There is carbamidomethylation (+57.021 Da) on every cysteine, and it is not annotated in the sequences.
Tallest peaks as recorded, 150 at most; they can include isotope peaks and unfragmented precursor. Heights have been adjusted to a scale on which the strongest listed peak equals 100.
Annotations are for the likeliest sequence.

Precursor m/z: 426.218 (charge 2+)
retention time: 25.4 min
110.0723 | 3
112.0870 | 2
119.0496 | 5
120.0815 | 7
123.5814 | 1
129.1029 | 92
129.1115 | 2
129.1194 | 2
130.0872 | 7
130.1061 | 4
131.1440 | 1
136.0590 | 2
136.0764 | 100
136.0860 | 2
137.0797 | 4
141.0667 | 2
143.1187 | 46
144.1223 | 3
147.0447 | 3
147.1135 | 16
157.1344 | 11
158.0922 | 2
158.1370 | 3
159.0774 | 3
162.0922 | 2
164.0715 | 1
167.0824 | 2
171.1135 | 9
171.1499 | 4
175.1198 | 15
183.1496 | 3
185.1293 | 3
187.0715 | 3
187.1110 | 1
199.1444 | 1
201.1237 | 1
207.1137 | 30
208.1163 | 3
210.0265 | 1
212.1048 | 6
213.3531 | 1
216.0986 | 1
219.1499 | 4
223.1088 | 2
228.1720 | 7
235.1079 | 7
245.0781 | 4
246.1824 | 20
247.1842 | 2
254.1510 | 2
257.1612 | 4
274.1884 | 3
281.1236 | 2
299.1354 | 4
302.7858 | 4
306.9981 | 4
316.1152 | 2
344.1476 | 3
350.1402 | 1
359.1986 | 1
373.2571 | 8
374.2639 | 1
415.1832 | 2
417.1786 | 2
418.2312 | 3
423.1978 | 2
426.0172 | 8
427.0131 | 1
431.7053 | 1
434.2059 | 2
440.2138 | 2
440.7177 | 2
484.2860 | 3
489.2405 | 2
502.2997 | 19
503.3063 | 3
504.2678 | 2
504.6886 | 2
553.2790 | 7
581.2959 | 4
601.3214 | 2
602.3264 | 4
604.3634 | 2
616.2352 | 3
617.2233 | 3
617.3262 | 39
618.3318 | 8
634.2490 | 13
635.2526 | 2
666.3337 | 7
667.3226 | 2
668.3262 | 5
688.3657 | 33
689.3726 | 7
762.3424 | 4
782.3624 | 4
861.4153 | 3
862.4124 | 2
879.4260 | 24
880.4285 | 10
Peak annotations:
| m/z | ion |
|---|---|
| 112.0870 | immonium R-NH3 |
| 136.0764 | immonium Y |
| 137.0797 | immonium Y 13C |
| 158.0922 | y1-NH3 |
| 175.1198 | y1 |
| 207.1137 | a2 |
| 208.1163 | a2 13C |
| 235.1079 | b2 |
| 257.1612 | y2-NH3 |
| 274.1884 | y2 |
| 316.1152 | int ADE |
| 344.1476 | int DEV |
| 350.1402 | b3 |
| 373.2571 | y3 |
| 374.2639 | y3 13C |
| 415.1832 | int ADEV |
| 484.2860 | y4-H2O |
| 502.2997 | y4 |
| 503.3063 | y4 13C |
| 617.3262 | y5 |
| 618.3318 | y5 13C |
| 688.3657 | y6 |
| 689.3726 | y6 13C |
Top candidate: YADEVVR
Certainty: 0.99
Modified residues: none; Molecular formula: C37H58N10O13; Share of listed intensity explained: 41%; Backbone bonds with an ion: 6 of 6; Neutral mass: 850.421 Da; Order not fixed by the main ion series: none

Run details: The peptides come from proteins digested with trypsin. Ion dissociation was performed by HCD.